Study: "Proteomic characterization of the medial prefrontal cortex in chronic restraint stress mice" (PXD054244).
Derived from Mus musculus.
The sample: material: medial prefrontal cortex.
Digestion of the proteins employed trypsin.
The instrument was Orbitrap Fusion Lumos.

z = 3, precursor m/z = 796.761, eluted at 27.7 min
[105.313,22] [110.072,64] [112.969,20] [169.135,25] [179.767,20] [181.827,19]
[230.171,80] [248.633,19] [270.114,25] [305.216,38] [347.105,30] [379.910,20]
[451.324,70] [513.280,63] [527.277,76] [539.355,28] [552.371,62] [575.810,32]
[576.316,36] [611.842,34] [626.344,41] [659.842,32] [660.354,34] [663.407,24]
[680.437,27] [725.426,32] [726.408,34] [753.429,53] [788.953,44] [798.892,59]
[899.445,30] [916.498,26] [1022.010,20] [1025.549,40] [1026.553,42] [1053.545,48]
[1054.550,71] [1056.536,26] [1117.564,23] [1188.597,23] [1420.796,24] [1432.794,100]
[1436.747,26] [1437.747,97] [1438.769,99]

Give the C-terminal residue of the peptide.
K = lysine.

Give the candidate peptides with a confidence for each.
[TMTpro]-RYEYHPVC[Carbamidomethyl]ADLQTK[TMTpro]
Confidence: very strong

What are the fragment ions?
ion	m/z
imm(H)	110.072
intact tag	305.216
int. C[Carbamidomethyl]AD	347.105
y1	451.324
b5²⁺	527.277
y2	552.371
b6²⁺	575.810
b6²⁺ M+1	576.316
y9-NH3²⁺	659.842
y3-NH3	663.407
y3	680.437
a3	725.426
b3	753.429
b4-NH3	899.445
b4	916.498
b5	1053.545